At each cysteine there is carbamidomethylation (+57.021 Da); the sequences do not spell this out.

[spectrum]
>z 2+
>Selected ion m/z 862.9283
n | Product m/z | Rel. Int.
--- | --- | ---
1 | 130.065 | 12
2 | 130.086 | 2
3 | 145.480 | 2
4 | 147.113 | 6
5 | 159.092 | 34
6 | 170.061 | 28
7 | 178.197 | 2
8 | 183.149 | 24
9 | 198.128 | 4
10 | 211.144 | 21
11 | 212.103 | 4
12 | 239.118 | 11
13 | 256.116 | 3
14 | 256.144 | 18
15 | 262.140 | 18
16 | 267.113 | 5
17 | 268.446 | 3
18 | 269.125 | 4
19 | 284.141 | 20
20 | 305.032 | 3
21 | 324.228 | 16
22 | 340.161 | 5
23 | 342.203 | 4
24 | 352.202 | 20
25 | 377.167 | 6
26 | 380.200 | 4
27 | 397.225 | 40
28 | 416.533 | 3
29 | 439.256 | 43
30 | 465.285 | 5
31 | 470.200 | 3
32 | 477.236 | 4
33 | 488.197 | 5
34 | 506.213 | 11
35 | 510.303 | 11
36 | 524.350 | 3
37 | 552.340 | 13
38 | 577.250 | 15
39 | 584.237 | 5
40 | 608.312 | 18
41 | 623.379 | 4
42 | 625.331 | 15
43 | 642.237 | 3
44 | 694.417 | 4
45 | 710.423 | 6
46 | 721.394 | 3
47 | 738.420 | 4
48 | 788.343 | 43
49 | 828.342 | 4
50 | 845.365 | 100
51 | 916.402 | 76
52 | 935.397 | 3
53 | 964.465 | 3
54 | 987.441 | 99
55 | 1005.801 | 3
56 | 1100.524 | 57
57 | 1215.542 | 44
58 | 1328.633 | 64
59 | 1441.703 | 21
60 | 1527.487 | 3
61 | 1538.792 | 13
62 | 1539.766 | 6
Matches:
* WPILDIAAGPNAEDDK - high, 99%
Precursor mass error: +0.2 ppm; Backbone bonds with an ion: 13 of 15; Source protein: La-related protein 1-like (LOC113508673, A0A7E5X2W4); Location: 541-556; Protein's organism: Trichoplusia ni; Measured neutral mass: 1723.842 Da; Residues the ladder does not order: W1-P2, P10-N11
Interpreted peaks: 130.086 is y1-NH3, 147.113 is y1, 159.092 is immonium W, 183.149 is PI-CO internal, 211.144 is PI internal, 212.103 is PN internal, 256.144 is a2, 262.140 is y2, 269.125 is GPN internal, 284.141 is b2, 324.228 is PIL internal, 340.161 is AGPN internal, 342.203 is ILD internal, 377.167 is y3, 397.225 is b3, 439.256 is PILD internal, 488.197 is y4-H2O, 506.213 is y4, 510.303 is b4, 552.340 is PILDI internal, 577.250 is y5, 623.379 is PILDIA internal, 625.331 is b5, 642.237 is PNAEDD internal, 710.423 is a6, 738.420 is b6, 788.343 is y7, 828.342 is y8-NH3, 845.365 is y8, 916.402 is y9, 987.441 is y10, 1100.524 is y11, 1215.542 is y12, 1328.633 is y13

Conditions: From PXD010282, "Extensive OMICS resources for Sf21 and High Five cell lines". Organisms in this study: Spodoptera frugiperda and Trichoplusia ni. Recorded for this sample: strain: High Five; material: cells; extract: tryptic peptides, high pH reversed-phase prefractionated; method: MaxQuant Andromeda peak list, HCD FTMS. enzyme=trypsin. Fragment peaks have been charge-reduced to 1+ wherever their charge could be determined.